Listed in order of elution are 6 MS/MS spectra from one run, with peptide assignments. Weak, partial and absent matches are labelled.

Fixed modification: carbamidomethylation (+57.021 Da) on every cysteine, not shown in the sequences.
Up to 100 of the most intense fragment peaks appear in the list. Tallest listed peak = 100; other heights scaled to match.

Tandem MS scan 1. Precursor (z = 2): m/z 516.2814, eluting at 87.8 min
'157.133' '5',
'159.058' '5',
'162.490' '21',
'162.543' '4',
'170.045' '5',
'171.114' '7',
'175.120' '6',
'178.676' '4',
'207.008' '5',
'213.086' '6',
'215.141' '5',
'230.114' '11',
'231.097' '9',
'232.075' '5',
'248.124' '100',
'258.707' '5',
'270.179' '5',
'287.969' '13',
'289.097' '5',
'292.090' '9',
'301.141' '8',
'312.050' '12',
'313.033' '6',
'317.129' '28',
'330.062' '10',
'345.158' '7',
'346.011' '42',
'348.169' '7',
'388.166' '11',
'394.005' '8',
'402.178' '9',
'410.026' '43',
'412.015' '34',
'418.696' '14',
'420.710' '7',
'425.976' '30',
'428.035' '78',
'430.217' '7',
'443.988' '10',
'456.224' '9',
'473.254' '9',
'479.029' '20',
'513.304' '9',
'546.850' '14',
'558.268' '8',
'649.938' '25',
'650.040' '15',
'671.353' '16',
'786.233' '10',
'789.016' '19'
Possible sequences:
1. LACGVIGITQ | 75%
2. anything else | 25%
Peaks accounted for: 157.133 (a2), 230.114 (y2-H2O), 231.097 (y2-NH3), 248.124 (y2), 270.179 (internal GVI), 289.097 (internal ACG), 317.129 (internal CGV), 345.158 (b3), 388.166 (internal ACGV), 402.178 (b4), 513.304 (y5-H2O), 671.353 (b7)

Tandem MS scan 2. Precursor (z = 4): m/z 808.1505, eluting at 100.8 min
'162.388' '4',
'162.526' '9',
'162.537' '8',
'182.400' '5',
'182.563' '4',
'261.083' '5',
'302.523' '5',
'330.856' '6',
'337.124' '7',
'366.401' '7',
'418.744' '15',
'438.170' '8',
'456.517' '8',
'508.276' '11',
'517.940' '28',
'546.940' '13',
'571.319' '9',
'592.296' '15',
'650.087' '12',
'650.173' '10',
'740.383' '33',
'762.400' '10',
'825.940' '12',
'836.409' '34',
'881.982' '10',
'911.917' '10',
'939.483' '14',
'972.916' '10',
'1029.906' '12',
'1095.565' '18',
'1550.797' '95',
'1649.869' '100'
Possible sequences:
1. KPRPTRAEGSDVANAVLDGADCIMLSGETAK | 60%
2. anything else | 40%
Peaks accounted for: 592.296 (y6), 740.383 (b14++), 836.409 (y8), 881.982 (b17++), 939.483 (b18++), 1550.797 (b15), 1649.869 (b16)

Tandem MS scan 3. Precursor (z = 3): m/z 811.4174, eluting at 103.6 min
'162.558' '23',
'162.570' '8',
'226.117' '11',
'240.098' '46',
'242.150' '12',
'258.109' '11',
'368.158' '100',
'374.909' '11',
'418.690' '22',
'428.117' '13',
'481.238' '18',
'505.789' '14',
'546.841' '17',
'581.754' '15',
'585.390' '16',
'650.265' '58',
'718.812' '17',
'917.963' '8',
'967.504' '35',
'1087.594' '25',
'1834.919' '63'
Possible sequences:
1. EQQIVIQSSGGLSKDDIENMIK | 60%
2. anything else | 40%
Peaks accounted for: 240.098 (b2-H2O), 242.150 (internal QI), 258.109 (b2), 368.158 (b3-H2O), 481.238 (b4-H2O), 917.963 (y17++), 967.504 (y18++), 1834.919 (y17)

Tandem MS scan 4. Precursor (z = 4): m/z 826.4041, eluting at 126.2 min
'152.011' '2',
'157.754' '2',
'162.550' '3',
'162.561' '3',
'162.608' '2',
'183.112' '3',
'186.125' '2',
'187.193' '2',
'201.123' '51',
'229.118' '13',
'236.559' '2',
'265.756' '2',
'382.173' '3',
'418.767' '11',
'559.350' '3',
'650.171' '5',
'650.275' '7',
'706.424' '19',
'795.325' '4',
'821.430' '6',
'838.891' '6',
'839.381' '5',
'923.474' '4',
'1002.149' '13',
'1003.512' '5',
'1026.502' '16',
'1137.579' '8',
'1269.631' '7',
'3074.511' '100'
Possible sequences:
1. DLAGCIHGLANCKLNEHYVNTTDFLDAIK | 60%
2. anything else | 40%
Peaks accounted for: 201.123 (a2), 229.118 (b2), 559.350 (y5), 706.424 (y6), 821.430 (y7), 1137.579 (y10), 3074.511 (y27)

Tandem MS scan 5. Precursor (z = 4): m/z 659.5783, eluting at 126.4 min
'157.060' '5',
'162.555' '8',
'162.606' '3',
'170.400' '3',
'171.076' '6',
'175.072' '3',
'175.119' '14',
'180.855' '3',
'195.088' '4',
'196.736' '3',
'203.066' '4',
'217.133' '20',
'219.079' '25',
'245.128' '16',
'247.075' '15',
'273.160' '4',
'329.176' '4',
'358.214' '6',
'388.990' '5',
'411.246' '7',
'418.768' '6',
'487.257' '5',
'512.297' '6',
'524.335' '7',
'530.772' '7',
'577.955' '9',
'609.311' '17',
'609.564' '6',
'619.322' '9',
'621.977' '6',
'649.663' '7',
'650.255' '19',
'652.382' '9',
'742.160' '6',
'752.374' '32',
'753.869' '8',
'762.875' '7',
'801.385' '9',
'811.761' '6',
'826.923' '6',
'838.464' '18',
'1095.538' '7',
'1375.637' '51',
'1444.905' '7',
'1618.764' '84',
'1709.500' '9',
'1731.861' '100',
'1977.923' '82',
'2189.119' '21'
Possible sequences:
1. SDPFLEFFKQEEDGKWQLVHR | 99%
Peaks accounted for: 175.072 (a2), 175.119 (y1), 203.066 (b2), 411.246 (y3), 512.297 (y8++), 524.335 (y4), 649.663 (y15+++), 652.382 (y5), 753.869 (y12-H2O++), 762.875 (y12++), 811.761 (y19+++), 826.923 (y13++), 838.464 (y6), 2189.119 (y17)

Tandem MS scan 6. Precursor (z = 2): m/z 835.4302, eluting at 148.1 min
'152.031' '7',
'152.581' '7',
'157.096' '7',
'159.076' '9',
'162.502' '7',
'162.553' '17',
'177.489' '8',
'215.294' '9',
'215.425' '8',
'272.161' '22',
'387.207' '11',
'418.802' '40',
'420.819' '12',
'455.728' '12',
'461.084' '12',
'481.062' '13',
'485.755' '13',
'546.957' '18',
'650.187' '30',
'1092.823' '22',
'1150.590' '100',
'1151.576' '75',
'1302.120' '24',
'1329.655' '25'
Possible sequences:
1. TGLFTPDMAFETIVK | 60%
2. anything else | 40%
Peaks accounted for: 159.076 (b2), 272.161 (b3), 1150.590 (y10)

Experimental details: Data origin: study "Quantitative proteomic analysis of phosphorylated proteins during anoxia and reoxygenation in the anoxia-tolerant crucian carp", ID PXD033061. Species of origin: Carassius carassius. Sample details: material: brain; extract: phosphopeptides (TiO2 enrichment). Digestion enzyme: trypsin. Instrument = Q Exactive.